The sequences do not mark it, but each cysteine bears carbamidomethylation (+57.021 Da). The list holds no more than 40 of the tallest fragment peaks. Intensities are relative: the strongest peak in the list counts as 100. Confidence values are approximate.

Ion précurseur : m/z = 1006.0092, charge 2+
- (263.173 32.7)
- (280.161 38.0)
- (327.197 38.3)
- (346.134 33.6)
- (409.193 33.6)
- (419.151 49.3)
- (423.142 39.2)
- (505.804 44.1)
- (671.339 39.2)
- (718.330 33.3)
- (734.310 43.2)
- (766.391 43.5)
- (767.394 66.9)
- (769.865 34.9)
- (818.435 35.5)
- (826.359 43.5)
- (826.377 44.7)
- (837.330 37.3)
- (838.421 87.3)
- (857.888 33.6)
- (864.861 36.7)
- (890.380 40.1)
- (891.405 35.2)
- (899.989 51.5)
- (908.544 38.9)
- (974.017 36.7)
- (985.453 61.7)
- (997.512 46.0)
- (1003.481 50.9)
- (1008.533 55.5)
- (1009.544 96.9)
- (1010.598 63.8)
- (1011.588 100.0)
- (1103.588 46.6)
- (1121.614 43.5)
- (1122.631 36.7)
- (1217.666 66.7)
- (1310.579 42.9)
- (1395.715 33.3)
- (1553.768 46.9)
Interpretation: EGTIGDM(ox)AVLGITESFQVK
Estimated confidence: 0.60
Peak labels:
y7	838.421
y9	1008.533
y10	1121.614
y14	1553.768
b9	890.380
b10	1003.481
y10-H2O	1103.588
b10-H2O	985.453

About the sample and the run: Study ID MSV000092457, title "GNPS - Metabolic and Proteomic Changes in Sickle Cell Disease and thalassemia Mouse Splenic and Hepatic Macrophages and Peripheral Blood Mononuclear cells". Sample organism: Mus musculus. The study asks how macrophage metabolism and proteome are reprogrammed in two mouse models of beta-globin disorders: Berkeley sickle cell mice (Berk-ss) and beta-thalassemia mice (Hbbth3/+). Both are compared with background C57BL6/J mice. Spleen macrophages, liver macrophages and peripheral blood mononuclear cells were profiled by metabolomics and proteomics. Sample details: material: spleen macrophages; health: beta-thalassemia; genotype: Hbbth3/+ (heterozygous beta1/beta2 globin deletion). Proteins were digested with trypsin. Run on timsTOF Pro 2.